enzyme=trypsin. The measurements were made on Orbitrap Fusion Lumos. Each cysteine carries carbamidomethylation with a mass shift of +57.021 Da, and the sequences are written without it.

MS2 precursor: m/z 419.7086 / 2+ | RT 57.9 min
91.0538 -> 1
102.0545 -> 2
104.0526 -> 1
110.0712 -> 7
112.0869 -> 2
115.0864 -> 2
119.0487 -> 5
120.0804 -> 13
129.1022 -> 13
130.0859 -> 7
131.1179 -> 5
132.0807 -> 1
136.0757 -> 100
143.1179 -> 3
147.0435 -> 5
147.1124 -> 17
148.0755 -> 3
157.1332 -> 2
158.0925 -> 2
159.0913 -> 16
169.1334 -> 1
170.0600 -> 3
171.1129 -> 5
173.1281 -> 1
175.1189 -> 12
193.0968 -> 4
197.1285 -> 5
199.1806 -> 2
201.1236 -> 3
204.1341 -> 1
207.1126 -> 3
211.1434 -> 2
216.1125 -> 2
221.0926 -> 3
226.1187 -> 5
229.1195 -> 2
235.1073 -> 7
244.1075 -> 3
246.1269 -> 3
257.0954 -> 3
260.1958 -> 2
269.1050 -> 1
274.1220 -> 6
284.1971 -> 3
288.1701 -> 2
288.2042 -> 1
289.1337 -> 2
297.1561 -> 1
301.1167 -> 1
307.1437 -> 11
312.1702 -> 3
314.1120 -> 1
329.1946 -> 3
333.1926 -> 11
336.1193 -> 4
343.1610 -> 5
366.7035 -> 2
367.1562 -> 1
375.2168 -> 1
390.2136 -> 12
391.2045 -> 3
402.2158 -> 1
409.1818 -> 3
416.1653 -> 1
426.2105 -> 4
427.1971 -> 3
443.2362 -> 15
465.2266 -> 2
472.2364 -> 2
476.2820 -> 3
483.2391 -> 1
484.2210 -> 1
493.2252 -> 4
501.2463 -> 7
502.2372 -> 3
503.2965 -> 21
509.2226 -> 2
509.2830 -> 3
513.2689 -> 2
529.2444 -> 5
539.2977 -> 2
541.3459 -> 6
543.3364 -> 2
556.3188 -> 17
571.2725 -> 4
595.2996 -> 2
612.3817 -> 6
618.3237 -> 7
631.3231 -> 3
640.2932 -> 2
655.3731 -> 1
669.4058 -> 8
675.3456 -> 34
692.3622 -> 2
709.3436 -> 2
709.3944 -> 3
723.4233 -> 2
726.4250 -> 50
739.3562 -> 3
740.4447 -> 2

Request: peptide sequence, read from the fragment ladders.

A neutral mass of 837.403 Da follows from the precursor at m/z 419.7086 with charge 2+.

y ladder from the C-terminus, baseline water + proton = 19.018:
y1 147.1124: +128.0946 = K
y2 333.1926: +186.0802 = W
y3 390.2136: +57.0210 = G
y4 503.2965: +113.0829 = L/I
y5 618.3237: +115.0272 = D
y6 675.3456: +57.0219 = G
Step from the final y ion to the whole peptide (MH+): 163.06 = Y

Beginning at a proton (1.007), read the b ions from the N-terminus:
b2 221.0926: +220.0853 = maybe G + Y; order not shown
b3 336.1193: +115.0267 = D

The peptide YGDLGWK is the match, with a theoretical mass of 837.402 Da. The mass differences alone cannot distinguish L from I.

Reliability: 99%
Annotation:
* 129.1022 = y1-H2O
* 130.0859 = y1-NH3
* 136.0757 = imm. Y
* 147.1124 = y1
* 159.0913 = imm. W
* 193.0968 = a2
* 221.0926 = b2
* 333.1926 = y2
* 336.1193 = b3
* 343.1610 = GDLG internal
* 390.2136 = y3
* 503.2965 = y4
* 618.3237 = y5
* 675.3456 = y6
Looks chimeric with: IGLLNGPR, charge 2, m/z 420.26; its peaks: b2 171.1129, y1 175.1189, b3 284.1971, y3 329.1946, y4 443.2362, y5 556.3188, y6 669.4058, y7 726.4250